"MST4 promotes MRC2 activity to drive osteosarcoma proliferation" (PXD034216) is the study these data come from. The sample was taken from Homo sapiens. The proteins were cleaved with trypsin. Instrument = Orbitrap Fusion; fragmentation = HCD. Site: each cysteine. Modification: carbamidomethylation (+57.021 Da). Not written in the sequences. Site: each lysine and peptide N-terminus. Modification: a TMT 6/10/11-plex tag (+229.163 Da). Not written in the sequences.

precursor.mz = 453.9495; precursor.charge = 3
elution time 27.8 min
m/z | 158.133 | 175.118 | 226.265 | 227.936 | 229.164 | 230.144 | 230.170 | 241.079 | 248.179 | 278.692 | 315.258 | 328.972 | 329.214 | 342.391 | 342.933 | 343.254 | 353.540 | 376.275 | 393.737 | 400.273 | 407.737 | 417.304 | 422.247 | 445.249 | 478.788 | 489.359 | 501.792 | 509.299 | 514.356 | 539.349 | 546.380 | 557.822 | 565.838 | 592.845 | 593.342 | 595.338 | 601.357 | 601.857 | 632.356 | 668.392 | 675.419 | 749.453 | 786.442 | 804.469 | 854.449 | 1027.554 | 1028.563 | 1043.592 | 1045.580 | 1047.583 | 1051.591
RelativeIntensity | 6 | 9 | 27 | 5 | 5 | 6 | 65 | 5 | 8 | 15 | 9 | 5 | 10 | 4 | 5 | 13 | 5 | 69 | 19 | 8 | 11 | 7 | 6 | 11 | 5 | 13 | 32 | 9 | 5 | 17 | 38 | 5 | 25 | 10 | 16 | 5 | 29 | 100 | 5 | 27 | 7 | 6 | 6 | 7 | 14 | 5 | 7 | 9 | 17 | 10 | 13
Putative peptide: IGREEGLK, 0.99
Formula: C54[13C]8H108N14[15N]2O17; Backbone bonds with an ion: 7 of 7; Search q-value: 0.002; From protein: Kidney mitochondrial carrier protein 1 (SLC25A30, Q5SVS4); Residues: 59-66; Taxon: Homo sapiens
Identified fragments: 376.28: y1 | 489.36: y2 | 546.38: y3 | 675.42: y4 | 804.47: y5 | 509.30: y7^2+ | 343.25: b1 | 400.27: b2 | 278.69: b3^2+ | 407.74: b5^2+ | 329.21: y4-H2O^2+ | 393.74: y5-H2O^2+ | 539.35: b3-NH3 | 668.39: b4-NH3 | 854.45: b6-NH3 | 315.26: a1 | 230.17: tag ion